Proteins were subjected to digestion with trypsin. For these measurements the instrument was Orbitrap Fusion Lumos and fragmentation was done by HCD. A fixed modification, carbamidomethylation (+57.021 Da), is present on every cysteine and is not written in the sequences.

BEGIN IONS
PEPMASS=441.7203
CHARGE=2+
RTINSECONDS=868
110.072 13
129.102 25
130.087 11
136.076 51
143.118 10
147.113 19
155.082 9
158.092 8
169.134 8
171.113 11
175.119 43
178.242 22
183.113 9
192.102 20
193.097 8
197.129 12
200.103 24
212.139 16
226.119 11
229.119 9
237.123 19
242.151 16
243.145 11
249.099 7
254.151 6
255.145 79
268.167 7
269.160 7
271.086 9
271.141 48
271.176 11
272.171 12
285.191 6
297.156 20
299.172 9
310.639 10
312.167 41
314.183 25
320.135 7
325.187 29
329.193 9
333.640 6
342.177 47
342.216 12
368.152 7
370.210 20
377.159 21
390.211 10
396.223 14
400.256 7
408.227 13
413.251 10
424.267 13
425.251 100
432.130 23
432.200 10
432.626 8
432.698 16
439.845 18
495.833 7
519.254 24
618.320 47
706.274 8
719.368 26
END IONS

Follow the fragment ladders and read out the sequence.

In neutral form, the 2+ precursor at m/z 441.7203 has a mass of 881.426 Da.

y ladder from the C-terminus, baseline water + proton = 19.018:
y1 175.119: +156.101 = R
y3 390.211: +215.092 = a gap that could be N + T, or Q + S
y4 519.254: +129.043 = E
y5 618.320: +99.066 = V
y6 719.368: +101.048 = T
Intact peptide (MH+) less the final y ion: 163.07 = Y

Reading, N- to C-terminus: YTVE<gap 215.092>R (unresolved stretches are given as masses).

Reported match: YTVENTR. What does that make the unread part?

215.092: NT, 215.091 by calculation
The whole peptide comes to 881.424 Da, against 881.426 measured.

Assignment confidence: very high
Assigned peaks: Imm-Y = 136.076, y1-NH3 = 158.092, y1 = 175.119, a2 = 237.123, y3 = 390.211, y4 = 519.254, y5 = 618.320, y6 = 719.368